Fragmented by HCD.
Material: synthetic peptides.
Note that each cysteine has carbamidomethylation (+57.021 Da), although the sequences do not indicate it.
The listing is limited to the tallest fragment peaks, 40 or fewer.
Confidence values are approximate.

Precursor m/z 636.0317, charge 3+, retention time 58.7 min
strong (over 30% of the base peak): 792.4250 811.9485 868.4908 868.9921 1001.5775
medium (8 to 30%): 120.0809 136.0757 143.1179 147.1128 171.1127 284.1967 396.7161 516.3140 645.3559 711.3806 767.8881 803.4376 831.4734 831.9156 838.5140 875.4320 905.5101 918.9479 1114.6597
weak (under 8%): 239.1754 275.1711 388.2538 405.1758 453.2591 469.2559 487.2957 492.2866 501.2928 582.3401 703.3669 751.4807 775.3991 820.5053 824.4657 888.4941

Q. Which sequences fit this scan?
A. GIIPRTLSYIFEQLQK, probability 0.99

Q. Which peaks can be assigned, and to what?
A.
ion	m/z
imm F	120.0809
imm Y	136.0757
a2	143.1179
y1	147.1128
b2	171.1127
y2	275.1711
b3	284.1967
y3	388.2538
y6++	396.7161
int FEQ	405.1758
y7++	453.2591
b9-H2O++	492.2866
b9++	501.2928
y4	516.3140
y5	645.3559
b7	751.4807
y6-NH3	775.3991
y6	792.4250
y13-NH3++	803.4376
y13++	811.9485
b8-H2O	820.5053
b8	838.5140
y14++	868.4908
y14++ M+1	868.9921
y7	905.5101
b9	1001.5775
b10	1114.6597